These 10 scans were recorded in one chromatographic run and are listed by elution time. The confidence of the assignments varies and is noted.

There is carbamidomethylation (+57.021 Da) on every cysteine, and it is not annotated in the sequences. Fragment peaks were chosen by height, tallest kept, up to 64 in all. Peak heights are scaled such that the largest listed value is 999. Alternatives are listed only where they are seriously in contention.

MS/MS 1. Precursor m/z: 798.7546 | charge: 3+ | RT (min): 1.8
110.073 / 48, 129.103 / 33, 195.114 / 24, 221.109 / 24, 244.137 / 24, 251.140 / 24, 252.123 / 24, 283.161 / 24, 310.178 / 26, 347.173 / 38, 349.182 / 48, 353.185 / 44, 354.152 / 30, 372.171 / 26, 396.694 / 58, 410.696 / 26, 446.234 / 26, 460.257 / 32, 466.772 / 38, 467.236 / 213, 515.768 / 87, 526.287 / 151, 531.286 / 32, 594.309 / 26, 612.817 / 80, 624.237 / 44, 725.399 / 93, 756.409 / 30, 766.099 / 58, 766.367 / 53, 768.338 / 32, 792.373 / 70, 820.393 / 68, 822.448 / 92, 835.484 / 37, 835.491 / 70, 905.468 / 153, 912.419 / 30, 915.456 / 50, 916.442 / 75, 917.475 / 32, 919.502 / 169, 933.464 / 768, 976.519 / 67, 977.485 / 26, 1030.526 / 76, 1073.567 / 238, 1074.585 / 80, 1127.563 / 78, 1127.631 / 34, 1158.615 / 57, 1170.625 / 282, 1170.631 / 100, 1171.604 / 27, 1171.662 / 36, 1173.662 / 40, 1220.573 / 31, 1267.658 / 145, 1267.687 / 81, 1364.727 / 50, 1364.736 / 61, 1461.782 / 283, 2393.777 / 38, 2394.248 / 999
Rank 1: RGRSS(+79.97)PVLPPPPPGPPPPAAQNK (0.80); RGRS(+79.97)SPVLPPPPPGPPPPAAQNK (0.15)
Marked peaks (top candidate): y3++ at 195.114, y4+ at 460.257, y5+ at 531.286, y7+ at 725.399, y8+ at 822.448, y9+ at 919.502, y10+ at 976.519, y11+ at 1073.567, y12+ at 1170.625, y13+ at 1267.687, y14+ at 1364.736, y15+ at 1461.782, b7+ at 820.393, b7++ at 410.696, b8+ at 933.464, b8++ at 467.236, b9+ at 1030.526, b9++ at 515.768, b10+ at 1127.563, b11++ at 612.817, y1-H2O+ at 129.103, b5-H3PO4+ at 526.287, b8-H3PO4+ at 835.491, b8-H2O+ at 915.456, b8-NH3+ at 916.442, b9-H3PO4++ at 466.772, a8+ at 905.468, precursor-H3PO4+++ at 766.099, precursor+ at 2394.248

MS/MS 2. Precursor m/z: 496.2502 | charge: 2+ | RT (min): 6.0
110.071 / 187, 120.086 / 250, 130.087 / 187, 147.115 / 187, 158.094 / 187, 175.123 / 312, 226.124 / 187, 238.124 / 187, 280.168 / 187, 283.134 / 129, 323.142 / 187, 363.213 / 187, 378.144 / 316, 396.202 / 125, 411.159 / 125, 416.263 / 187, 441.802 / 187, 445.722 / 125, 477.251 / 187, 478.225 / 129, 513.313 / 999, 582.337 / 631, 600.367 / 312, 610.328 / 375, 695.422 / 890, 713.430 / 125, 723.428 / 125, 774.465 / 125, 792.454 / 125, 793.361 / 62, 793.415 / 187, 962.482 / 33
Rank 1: none found

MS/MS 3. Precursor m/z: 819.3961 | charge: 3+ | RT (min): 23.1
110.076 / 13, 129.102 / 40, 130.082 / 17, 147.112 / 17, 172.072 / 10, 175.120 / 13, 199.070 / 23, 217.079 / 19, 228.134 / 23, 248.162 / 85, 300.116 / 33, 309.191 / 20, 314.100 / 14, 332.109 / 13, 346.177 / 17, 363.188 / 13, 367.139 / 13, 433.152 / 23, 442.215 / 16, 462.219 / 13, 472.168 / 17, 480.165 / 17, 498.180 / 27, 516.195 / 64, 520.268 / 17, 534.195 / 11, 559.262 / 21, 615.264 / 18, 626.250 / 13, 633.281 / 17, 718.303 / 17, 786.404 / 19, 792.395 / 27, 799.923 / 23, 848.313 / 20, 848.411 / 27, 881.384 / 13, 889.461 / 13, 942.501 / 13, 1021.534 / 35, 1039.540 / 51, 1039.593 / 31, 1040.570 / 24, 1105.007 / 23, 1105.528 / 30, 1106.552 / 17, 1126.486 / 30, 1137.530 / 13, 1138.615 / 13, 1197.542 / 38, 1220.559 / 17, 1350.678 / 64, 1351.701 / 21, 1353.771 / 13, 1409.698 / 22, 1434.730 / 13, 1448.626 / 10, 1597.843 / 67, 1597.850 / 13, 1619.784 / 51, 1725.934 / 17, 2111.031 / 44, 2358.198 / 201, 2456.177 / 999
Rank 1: DTDTTVKPFTNVPSRPGS(+79.97)IDTK (0.50); DTDTTVKPFTNVPS(+79.97)RPGSIDTK (0.45)
Marked peaks (top candidate): y1+ at 147.112, y2+ at 248.162, y3+ at 363.188, y10+ at 1137.530, y15++ at 848.411, b2+ at 217.079, b3+ at 332.109, b4+ at 433.152, b5+ at 534.195, b6+ at 633.281, b10+ at 1106.552, b11+ at 1220.559, b20++ at 1105.007, y1-H2O+ at 129.102, y5-NH3+ at 626.250, y9-H3PO4+ at 942.501, y10-H3PO4+ at 1039.540, y11-H3PO4+ at 1138.615, y15-H3PO4+ at 1597.843, y16-H3PO4+ at 1725.934, b2-H2O+ at 199.070, b3-H2O+ at 314.100, b5-H2O+ at 516.195, b6-H2O+ at 615.264, b20-H3PO4+ at 2111.031, precursor+ at 2456.177, internal-PFT at 346.177

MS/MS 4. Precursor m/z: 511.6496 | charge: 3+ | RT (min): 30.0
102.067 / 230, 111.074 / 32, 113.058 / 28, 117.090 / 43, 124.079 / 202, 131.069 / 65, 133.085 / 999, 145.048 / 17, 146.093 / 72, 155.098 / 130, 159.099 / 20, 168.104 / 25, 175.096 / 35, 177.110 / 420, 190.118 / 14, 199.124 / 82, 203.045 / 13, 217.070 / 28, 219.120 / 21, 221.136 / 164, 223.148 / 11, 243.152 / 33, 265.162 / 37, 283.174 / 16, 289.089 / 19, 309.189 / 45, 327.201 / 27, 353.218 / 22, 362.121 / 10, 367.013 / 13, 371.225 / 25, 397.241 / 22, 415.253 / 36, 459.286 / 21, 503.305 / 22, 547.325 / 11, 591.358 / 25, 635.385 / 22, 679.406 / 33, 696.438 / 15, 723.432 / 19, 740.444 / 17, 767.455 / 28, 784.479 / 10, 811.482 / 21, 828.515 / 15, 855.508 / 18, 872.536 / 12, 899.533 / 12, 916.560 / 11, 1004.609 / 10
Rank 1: unidentified

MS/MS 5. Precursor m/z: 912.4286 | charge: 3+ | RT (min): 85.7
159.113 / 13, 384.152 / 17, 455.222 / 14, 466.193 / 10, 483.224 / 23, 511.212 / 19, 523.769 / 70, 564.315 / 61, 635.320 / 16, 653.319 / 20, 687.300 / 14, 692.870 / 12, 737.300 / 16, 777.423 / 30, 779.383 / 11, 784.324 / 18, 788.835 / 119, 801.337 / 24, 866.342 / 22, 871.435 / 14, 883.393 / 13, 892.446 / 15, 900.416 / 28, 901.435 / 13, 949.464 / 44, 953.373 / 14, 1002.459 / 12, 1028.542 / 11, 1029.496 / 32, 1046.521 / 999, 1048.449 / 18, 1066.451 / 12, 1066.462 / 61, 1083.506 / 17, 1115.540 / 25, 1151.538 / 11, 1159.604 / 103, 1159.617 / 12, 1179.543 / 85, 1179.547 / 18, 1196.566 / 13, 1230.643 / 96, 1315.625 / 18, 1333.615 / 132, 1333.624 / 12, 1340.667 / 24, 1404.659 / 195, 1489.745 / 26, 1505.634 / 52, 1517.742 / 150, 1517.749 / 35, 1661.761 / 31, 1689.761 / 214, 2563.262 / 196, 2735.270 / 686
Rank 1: unassigned

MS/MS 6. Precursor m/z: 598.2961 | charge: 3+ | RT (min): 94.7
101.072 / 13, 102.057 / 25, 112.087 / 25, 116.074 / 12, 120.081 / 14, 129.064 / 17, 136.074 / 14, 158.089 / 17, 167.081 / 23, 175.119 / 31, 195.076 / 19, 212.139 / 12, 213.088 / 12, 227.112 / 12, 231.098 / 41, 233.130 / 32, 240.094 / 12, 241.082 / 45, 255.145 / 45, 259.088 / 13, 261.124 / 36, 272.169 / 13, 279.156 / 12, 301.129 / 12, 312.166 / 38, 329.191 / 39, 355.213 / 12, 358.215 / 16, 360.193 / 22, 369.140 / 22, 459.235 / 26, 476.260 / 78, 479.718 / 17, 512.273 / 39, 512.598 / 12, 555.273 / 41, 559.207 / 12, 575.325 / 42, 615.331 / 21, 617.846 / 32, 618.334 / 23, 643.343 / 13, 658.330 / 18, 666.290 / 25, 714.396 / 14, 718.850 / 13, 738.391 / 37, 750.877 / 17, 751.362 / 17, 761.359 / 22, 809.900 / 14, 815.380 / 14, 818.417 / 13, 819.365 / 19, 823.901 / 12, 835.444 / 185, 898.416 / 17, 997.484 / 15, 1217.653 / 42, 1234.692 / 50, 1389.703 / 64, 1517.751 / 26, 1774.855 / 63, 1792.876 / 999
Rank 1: no confident match

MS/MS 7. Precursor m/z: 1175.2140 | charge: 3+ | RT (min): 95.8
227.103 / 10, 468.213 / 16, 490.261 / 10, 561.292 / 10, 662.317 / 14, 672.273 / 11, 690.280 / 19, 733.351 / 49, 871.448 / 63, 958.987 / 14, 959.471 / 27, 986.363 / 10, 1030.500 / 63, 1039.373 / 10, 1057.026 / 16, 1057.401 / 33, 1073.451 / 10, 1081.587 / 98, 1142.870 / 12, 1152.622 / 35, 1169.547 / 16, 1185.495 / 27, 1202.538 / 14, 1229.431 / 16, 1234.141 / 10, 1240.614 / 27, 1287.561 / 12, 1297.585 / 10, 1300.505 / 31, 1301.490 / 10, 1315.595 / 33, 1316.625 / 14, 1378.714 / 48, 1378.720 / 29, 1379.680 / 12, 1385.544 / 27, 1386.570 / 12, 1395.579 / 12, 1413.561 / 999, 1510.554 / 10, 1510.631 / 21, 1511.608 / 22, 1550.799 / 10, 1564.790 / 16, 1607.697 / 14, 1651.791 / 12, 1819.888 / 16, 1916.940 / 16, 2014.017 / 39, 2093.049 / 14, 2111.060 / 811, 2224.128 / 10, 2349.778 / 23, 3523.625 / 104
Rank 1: (+42.01)-ADPAHSS(+79.97)PTAGDALPPPPASDAPEAPLPAAAADLDK (0.70); (+42.01)-ADPAHS(+79.97)SPTAGDALPPPPASDAPEAPLPAAAADLDK (0.15)
Marked peaks (top candidate): y5+ at 561.292, y9+ at 871.448, y11+ at 1081.587, y12+ at 1152.622, y14+ at 1378.720, y16+ at 1564.790, y17+ at 1651.791, y19+ at 1819.888, y20+ at 1916.940, y20++ at 958.987, y21+ at 2014.017, y22+ at 2111.060, y23+ at 2224.128, y26++ at 1234.141, b9+ at 986.363, b10+ at 1057.401, b12+ at 1229.431, b13+ at 1300.505, b14+ at 1413.561, b15+ at 1510.631, b16+ at 1607.697, b22++ at 1073.451, y22-H2O+ at 2093.049, b7-H3PO4+ at 690.280, b10-H2O+ at 1039.373, b14-H3PO4+ at 1315.595, b14-H2O+ at 1395.579, precursor-NH3+++ at 1169.547, precursor+ at 3523.625, internal-PE at 227.103

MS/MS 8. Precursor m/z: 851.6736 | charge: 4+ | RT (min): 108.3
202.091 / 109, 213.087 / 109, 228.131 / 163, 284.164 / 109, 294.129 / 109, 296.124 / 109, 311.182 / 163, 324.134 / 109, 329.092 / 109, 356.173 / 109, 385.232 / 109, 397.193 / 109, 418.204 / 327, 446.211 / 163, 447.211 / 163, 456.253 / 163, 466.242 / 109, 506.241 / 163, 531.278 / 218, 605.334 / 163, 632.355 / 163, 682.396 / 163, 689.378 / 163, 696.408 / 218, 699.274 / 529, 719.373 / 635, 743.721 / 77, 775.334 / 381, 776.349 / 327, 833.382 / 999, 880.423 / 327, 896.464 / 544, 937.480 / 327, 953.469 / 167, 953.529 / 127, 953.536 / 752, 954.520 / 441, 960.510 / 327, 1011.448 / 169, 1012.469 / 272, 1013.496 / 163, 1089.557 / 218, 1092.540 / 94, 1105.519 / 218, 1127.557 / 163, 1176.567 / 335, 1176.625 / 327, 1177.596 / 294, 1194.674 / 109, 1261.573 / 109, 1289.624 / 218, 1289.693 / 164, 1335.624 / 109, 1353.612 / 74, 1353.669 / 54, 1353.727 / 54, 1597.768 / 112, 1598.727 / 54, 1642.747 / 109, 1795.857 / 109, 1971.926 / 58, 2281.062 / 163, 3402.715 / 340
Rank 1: FGSRRT(+79.97)PEPPAINQGAINQLSEQISTLNER (0.60); FGS(+79.97)RRTPEPPAINQGAINQLSEQISTLNER (0.25)
Marked peaks (top candidate): y3+ at 418.204, y4+ at 531.278, y6+ at 719.373, y8+ at 960.510, y9+ at 1089.557, y10+ at 1176.567, y11+ at 1289.693, b8+ at 1011.448, b16++ at 880.423

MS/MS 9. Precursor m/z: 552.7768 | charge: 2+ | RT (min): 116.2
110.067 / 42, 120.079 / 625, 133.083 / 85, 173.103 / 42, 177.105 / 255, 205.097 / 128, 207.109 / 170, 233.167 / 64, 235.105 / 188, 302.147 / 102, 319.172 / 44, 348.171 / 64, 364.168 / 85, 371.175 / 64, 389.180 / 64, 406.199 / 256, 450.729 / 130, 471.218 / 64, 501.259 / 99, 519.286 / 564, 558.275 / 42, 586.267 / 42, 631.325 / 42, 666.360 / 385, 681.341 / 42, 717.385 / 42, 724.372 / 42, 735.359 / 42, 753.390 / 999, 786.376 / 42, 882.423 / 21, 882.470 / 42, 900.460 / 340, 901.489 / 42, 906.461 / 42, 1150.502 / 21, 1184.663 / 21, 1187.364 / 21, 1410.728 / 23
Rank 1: GFFSFLSSGR (0.99)
Chemical formula: C52H73N13O14
Marked peaks: y3+ at 319.172, y4+ at 406.199, y5+ at 519.286, y6+ at 666.360, y7+ at 753.390, y8+ at 900.460, y8++ at 450.729, b2+ at 205.097, b5+ at 586.267, b7+ at 786.376, y3-NH3+ at 302.147, y4-NH3+ at 389.180, b6-H2O+ at 681.341, a2+ at 177.105, internal-FS at 235.105, Imm-F at 120.079

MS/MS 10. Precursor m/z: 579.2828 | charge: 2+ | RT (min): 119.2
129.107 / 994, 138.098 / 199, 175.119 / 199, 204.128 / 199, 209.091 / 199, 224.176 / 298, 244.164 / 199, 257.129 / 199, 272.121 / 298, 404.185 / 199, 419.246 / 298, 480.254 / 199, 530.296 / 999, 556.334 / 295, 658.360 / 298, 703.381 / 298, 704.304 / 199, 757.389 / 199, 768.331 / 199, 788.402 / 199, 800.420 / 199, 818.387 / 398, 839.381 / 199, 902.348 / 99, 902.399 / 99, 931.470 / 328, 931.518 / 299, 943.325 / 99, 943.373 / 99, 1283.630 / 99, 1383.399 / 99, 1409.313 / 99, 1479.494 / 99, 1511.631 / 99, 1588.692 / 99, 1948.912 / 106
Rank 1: no reliable match

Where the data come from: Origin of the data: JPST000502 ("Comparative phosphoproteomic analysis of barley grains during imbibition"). Embryos from imbibed half-grains were extracted in 8 M urea, digested with Lys-C and trypsin, and SDB-XC desalted. Phosphopeptides were enriched by HAMMOC titania tips and analysed by LC-MS/MS on a TripleTOF 5600. Recorded for this sample: organism: Hordeum vulgare; strain: Golden Promise; material: embryo; extract: phosphopeptide enrichment (HAMMOC, titania). The peptides result from digestion with trypsin. These spectra were measured on TripleTOF 5600.